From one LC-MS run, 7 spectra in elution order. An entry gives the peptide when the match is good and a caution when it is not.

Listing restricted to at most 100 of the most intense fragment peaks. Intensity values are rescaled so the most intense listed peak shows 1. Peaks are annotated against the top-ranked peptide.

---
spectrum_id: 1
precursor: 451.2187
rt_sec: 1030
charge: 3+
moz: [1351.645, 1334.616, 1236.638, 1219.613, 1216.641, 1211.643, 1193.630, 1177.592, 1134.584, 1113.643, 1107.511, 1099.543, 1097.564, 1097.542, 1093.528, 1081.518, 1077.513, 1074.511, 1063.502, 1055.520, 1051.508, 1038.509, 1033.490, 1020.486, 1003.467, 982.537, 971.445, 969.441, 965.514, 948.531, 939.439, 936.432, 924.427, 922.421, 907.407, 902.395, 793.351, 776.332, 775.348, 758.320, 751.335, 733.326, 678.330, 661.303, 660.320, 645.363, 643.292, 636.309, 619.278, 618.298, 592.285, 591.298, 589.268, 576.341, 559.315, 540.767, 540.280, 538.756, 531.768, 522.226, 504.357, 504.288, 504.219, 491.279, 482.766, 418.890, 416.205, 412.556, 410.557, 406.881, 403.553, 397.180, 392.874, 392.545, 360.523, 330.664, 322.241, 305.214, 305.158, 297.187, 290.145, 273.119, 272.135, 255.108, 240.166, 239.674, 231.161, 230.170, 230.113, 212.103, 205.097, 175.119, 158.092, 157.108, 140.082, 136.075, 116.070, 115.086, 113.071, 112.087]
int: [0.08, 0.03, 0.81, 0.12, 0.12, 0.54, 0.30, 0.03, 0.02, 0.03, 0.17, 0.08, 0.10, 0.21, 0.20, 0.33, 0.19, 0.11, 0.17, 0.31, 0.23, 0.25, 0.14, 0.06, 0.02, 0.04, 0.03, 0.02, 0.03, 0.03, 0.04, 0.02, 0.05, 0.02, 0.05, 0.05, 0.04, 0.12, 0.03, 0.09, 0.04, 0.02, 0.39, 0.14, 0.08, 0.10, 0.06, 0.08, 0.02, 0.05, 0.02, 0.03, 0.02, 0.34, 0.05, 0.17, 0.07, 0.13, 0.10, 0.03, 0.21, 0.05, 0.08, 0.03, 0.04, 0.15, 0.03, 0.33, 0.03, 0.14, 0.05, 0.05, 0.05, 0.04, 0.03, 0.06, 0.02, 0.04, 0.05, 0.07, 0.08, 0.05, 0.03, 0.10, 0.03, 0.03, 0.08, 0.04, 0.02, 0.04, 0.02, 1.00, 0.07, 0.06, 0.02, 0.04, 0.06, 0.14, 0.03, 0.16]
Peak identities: y1 +R (175.12), y2 +D (290.15), y4 2+ +YR (305.16), b1 2+ +[TMTpro]-R (231.16), b2 +D (576.34), b6 2+ (589.27), y1-H2O (157.11), y1-NH3 (158.09), y2-H2O (272.14), y2-NH3 (273.12), y4-H2O (591.30), y4-NH3 (592.29), y5-H3PO4 (678.33), y6-H3PO4 (793.35), y6-H3PO4 2+ (397.18), b2-NH3 (559.32), b3-H3PO4 (645.36), b5-H3PO4 2+ (482.77), b6-H3PO4 2+ (540.28), parent (1351.65), imm(R-NH3) (112.09), imm(Y) (136.08), intact tag (305.21)
Interpretation: [TMTpro]-RDS[Phospho]YRDR (95%)

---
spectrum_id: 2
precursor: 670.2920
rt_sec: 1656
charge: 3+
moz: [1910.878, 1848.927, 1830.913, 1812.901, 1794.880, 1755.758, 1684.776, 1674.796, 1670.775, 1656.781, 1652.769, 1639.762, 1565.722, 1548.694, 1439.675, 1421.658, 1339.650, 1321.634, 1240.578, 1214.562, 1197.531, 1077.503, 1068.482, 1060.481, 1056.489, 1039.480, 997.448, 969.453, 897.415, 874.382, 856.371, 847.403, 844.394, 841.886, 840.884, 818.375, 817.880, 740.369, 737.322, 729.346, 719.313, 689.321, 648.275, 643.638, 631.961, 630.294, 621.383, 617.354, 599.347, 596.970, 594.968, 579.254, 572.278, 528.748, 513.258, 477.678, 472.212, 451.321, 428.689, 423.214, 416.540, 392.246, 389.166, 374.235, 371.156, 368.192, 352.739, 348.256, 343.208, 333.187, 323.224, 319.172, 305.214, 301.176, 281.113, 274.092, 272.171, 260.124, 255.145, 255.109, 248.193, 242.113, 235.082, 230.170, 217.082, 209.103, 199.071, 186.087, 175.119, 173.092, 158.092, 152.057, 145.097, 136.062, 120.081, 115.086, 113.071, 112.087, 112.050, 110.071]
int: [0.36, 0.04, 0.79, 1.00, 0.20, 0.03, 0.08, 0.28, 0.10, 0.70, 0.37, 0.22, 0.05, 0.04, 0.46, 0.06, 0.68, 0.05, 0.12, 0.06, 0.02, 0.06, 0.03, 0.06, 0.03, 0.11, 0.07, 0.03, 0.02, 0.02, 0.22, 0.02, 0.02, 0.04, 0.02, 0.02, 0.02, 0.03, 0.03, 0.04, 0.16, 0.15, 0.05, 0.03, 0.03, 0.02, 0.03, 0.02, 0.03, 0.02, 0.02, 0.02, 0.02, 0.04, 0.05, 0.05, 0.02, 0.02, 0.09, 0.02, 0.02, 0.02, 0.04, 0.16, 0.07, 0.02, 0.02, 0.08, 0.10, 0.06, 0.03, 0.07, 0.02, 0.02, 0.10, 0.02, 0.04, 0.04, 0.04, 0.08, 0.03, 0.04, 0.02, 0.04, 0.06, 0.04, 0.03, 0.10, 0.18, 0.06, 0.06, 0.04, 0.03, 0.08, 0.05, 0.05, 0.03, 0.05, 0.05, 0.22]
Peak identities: y1 +R (175.12), y3 +SG (319.17), y7 (689.32), y8 2+ +R (423.21), b1 +[TMTpro]-S[Phospho] (472.21), b5 (997.45), y1-NH3 (158.09), y10-H3PO4 (1077.50), y11-H3PO4 (1214.56), y13-H3PO4 (1439.68), b3-H3PO4 (599.35), a5 (969.45), imm(H) (110.07), imm(R-NH3) (112.09), intact tag (305.21)
Interpretation: [TMTpro]-S[Phospho]PQHYS[Phospho]RPGSESGR (90%)

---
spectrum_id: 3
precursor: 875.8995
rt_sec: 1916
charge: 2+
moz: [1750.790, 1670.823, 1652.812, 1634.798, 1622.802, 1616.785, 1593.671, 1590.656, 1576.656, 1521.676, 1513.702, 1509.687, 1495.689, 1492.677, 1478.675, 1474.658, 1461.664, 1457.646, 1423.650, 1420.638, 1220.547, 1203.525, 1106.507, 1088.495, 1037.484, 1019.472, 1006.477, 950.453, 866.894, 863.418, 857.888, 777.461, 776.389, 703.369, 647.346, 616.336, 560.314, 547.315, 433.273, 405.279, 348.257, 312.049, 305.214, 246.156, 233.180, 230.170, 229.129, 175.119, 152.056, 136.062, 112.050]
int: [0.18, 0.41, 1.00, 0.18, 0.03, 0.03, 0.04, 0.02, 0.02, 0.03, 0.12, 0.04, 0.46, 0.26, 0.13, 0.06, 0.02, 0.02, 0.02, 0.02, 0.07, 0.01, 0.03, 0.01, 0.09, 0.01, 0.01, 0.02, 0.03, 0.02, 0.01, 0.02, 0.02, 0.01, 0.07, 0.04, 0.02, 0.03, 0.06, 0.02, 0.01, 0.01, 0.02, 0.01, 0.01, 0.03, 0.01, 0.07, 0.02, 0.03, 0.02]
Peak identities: y1 +R (175.12), y2 +A (246.16), y6 (560.31), y7 +S (647.35), y8 +E (776.39), y9 +S (863.42), y10 +S (950.45), y11 +S (1037.48), b1 +[TMTpro]-Q (433.27), b2 +N (547.32), y2-NH3 (229.13), y11-H2O (1019.47), y12-H3PO4 (1106.51), y13-H3PO4 (1220.55), b3-H3PO4 (616.34), b4-H3PO4 (703.37), b7-H3PO4 (1006.48), a1 (405.28), parent-H2O 2+ (866.89), parent (1750.79), intact tag (305.21)
Interpretation: [TMTpro]-QNS[Phospho]SSSESGGSIAR (98%)

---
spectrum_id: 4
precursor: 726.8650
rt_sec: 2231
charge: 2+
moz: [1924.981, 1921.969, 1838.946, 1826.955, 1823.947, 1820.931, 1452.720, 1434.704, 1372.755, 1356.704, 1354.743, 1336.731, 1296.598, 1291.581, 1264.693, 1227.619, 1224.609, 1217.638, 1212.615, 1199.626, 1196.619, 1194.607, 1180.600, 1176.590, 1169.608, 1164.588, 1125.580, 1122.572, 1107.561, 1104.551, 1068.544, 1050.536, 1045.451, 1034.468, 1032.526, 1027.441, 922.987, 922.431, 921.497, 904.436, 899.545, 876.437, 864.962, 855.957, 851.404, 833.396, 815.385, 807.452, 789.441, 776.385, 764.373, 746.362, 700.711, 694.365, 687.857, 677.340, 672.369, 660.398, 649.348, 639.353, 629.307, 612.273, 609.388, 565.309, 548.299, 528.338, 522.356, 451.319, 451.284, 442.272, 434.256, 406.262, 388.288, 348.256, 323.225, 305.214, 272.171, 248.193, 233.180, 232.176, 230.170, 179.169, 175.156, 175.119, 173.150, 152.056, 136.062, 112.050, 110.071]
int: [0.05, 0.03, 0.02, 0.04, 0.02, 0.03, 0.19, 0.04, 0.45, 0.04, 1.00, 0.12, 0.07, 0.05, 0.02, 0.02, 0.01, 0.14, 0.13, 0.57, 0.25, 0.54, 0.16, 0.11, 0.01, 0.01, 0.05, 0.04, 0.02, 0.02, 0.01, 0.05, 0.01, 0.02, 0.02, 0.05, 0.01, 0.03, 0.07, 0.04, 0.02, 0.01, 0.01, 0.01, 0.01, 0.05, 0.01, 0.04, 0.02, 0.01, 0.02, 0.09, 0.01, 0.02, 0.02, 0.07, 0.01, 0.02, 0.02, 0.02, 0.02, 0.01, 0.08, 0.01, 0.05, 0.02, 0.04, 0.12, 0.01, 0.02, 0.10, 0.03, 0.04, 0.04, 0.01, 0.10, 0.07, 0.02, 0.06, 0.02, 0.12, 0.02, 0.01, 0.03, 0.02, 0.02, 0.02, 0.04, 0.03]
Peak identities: y1 +K[TMTpro] (451.32), y2 +A (522.36), y3 +S (609.39), y4 +S[Phospho] (776.39), b1 +[TMTpro]-E (434.26), b2 +N (548.30), b3 +E (677.34), y5-H3PO4 (807.45), y6-H3PO4 (921.50), b4-H3PO4 (746.36), b5-H3PO4 (833.40), b6-H3PO4 (904.44), a1 (406.26), a3 (649.35), parent (1452.72), intact tag (305.21)
Interpretation: [TMTpro]-ENES[Phospho]SAK[TMTpro] (80%); [TMTpro]-ENESS[Phospho]AK[TMTpro] (10%)
Too few site-determining ions to place the modification firmly.

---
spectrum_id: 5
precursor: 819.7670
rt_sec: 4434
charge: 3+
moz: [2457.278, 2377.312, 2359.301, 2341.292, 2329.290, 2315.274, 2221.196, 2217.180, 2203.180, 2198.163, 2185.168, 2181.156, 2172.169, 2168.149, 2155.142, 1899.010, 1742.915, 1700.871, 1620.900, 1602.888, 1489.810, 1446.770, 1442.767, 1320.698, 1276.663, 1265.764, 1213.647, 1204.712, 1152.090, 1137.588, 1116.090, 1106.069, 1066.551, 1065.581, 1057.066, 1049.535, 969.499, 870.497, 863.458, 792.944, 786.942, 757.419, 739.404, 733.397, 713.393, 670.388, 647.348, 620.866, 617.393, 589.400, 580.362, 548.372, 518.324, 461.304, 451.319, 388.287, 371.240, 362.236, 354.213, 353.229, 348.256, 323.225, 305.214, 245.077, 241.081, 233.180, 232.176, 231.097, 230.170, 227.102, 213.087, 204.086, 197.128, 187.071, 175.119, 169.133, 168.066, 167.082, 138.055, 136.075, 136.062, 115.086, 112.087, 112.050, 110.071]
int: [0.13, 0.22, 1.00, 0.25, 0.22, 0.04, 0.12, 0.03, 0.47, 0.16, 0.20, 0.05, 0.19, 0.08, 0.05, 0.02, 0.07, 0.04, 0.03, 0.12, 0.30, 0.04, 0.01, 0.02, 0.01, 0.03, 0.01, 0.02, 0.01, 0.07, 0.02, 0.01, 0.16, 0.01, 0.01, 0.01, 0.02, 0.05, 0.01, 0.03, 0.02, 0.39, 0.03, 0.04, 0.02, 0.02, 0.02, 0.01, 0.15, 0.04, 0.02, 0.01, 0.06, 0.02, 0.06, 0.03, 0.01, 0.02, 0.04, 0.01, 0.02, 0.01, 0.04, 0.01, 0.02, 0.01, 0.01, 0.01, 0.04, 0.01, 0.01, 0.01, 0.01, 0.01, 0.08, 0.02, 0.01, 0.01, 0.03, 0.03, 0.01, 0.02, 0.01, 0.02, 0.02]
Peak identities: y1 +R (175.12), y3 +PV (371.24), y6 +PTT (670.39), y7 +S (757.42), y9 +PD (969.50), y10 +P (1066.55), y11 +A (1137.59), y12 2+ +R (647.35), y14 +PV (1489.81), b1 +[TMTpro]-G (362.24), b2 +V (461.30), b3 +G (518.32), b4 +V (617.39), b10 (1320.70), b14 (1700.87), y3-H2O (353.23), y3-NH3 (354.21), y7-H2O (739.40), y10-NH3 (1049.54), y12-NH3 (1276.66), y17-H3PO4 (1742.92), y19-H3PO4 (1899.01), b7-H3PO4 (870.50), b14-H3PO4 (1602.89), a4 (589.40), parent (2457.28), imm(R-NH3) (112.09), intact tag (305.21)
Interpretation: [TMTpro]-GVGVPSS[Phospho]PVRAPPDSPTTPVR (75%); [TMTpro]-GVGVPS[Phospho]SPVRAPPDSPTTPVR (20%)
Too few site-determining ions to place the modification firmly.

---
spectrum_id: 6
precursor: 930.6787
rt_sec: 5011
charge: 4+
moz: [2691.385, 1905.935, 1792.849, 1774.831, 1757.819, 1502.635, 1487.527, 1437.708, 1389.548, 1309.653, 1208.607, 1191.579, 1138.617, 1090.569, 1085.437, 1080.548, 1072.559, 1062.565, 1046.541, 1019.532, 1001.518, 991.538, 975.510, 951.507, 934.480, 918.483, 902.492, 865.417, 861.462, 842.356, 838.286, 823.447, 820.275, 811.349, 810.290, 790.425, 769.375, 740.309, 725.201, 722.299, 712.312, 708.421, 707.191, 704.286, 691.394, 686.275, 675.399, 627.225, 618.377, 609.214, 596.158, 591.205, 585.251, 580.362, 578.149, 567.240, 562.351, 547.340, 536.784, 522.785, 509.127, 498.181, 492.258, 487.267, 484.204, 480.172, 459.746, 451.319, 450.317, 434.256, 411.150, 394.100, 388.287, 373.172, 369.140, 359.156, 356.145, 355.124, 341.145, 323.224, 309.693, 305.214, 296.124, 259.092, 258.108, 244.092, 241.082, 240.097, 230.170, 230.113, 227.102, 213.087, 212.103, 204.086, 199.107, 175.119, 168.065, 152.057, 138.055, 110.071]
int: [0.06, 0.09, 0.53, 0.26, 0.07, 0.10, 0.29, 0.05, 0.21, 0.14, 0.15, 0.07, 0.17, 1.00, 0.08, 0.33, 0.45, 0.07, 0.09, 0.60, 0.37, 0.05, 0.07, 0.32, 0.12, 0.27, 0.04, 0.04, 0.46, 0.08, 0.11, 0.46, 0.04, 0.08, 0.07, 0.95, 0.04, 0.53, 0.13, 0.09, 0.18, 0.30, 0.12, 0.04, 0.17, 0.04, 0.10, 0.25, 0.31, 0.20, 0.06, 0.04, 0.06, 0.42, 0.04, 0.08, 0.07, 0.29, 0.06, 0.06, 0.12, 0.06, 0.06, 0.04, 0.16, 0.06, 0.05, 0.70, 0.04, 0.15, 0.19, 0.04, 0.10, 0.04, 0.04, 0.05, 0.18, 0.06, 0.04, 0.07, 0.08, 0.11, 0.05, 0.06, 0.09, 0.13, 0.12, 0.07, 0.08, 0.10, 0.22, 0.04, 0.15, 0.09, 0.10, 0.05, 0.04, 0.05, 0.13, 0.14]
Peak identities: y1 +K[TMTpro] (451.32), y2 +E (580.36), y3 +Q (708.42), y4 +D (823.45), y5 +Q (951.51), y6 +E (1080.55), y7 +Q (1208.61), y8 +T (1309.65), y9 +Q (1437.71), y12 +PEE (1792.85), y13 +L (1905.94), b1 +[TMTpro]-E (434.26), b2 +L (547.34), b3 +A (618.38), b4 +G (675.40), b5 +D (790.43), b6 +A (861.46), b7 +G (918.48), b8 +T (1019.53), b9 +A (1090.57), y2-H2O (562.35), y3-NH3 (691.39), y5-NH3 (934.48), y7-NH3 (1191.58), y12-H2O (1774.83), b8-H2O (1001.52), b9-H2O (1072.56), a8 (991.54), int. PE-CO (199.11), int. QT-H2O (212.10), int. PE (227.10), int. QT (230.11), int. EQ-H2O (240.10), int. EE-H2O (241.08), int. QD (244.09), int. EQ (258.11), int. EE (259.09), int. EQT-H2O (341.15), int. PEE (356.15), int. EQT (359.16), int. PES[Phospho] (394.10), int. PEEQ (484.20), int. PES[Phospho]D (509.13), int. PEEQT (585.25), int. PES[Phospho]DS (596.16), int. PES[Phospho]DSE (725.20), intact tag (305.21)
Interpretation: [TMTpro]-ELAGDAGTAPES[Phospho]DSELPEEQTQEQDQEK[TMTpro] (50%); [TMTpro]-ELAGDAGTAPESDS[Phospho]ELPEEQTQEQDQEK[TMTpro] (45%)
Too few site-determining ions to place the modification firmly.

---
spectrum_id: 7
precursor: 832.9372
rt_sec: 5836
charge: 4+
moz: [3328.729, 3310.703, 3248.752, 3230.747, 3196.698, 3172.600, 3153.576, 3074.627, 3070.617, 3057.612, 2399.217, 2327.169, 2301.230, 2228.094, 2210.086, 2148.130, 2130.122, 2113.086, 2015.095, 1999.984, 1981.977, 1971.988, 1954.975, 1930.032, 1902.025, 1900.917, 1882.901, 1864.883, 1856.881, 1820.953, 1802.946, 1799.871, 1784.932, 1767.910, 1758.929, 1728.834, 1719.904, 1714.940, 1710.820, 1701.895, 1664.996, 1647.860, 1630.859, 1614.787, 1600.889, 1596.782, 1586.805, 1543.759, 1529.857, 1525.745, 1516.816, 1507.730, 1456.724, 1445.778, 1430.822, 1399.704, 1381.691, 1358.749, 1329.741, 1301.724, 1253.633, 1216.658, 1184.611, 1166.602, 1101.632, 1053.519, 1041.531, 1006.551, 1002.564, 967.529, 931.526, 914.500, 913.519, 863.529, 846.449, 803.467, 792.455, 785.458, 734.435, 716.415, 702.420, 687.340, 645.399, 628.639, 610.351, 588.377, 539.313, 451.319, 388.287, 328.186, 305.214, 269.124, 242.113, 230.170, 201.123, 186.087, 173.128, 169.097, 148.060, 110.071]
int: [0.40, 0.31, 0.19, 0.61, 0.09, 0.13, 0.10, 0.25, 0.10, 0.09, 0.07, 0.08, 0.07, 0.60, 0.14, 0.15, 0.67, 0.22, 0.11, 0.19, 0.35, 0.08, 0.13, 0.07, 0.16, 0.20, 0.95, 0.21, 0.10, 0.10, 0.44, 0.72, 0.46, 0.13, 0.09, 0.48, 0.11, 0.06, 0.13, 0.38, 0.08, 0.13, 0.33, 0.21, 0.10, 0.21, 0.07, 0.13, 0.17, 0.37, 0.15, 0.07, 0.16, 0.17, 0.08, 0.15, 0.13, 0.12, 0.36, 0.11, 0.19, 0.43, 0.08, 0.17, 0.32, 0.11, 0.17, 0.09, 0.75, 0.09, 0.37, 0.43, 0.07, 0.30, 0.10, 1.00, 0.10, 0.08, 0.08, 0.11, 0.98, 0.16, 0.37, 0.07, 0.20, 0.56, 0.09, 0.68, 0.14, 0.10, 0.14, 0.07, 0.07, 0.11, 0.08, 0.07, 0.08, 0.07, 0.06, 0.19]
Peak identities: y1 +K[TMTpro] (451.32), y2 +H (588.38), y3 +G (645.40), y4 +G (702.42), y5 +T (803.47), y6 +Q (931.53), y7 +A (1002.56), y8 +V (1101.63), y9 +D (1216.66), y10 +L (1329.74), y12 +TV (1529.86), y13 +A (1600.89), y14 +N (1714.94), y17 +GSA (1930.03), b7 (1184.61), b9 +SQ (1399.70), b10 +G (1456.72), b11 +S (1543.76), b12 +A (1614.79), b13 +N (1728.83), b14 +A (1799.87), b15 +T (1900.92), b16 +V (1999.98), b17 +L (2113.09), b18 +D (2228.09), b19 +V (2327.17), y5-H2O (785.46), y6-H2O (913.52), y6-NH3 (914.50), b3-H3PO4 (716.42), b6-H2O (1053.52), b7-H2O (1166.60), b8-H2O (1253.63), b9-H3PO4 (1301.72), b9-H2O (1381.69), b10-H3PO4 (1358.75), b11-H3PO4 (1445.78), b11-H2O (1525.75), b12-H3PO4 (1516.82), b12-H2O (1596.78), b13-H3PO4 (1630.86), b13-H2O (1710.82), b14-H3PO4 (1701.90), b15-H3PO4 (1802.95), b15-H2O (1882.90), b16-H3PO4 (1902.03), b16-H2O (1981.98), b17-H3PO4 (2015.10), b18-H3PO4 (2130.12), b18-H2O (2210.09), a12 (1586.81), a16 (1971.99), parent (3328.73), int. SL-CO (173.13), int. QG (186.09), int. SL (201.12), int. VLD (328.19), imm(H) (110.07), intact tag (305.21)
Interpretation: [TMTpro]-RWS[Phospho]LGSLSQGSANATVLDVAQTGGHK[TMTpro] (35%); [TMTpro]-WRS[Phospho]LGSLSQGSANATVLDVAQTGGHK[TMTpro] (25%); [TMTpro]-WRSLGS[Phospho]LSQGSANATVLDVAQTGGHK[TMTpro] (15%)

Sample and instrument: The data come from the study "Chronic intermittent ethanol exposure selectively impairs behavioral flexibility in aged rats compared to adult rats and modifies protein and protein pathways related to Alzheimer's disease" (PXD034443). The biological material was derived from Rattus norvegicus. Recorded for this sample: material: hippocampus; time: aged (70 weeks old at start); extract: phosphopeptide enrichment; tmt mix: ethanol gavage and water gavage rats; fraction: 11. Protease: trypsin. The measurements were made on Q Exactive HF.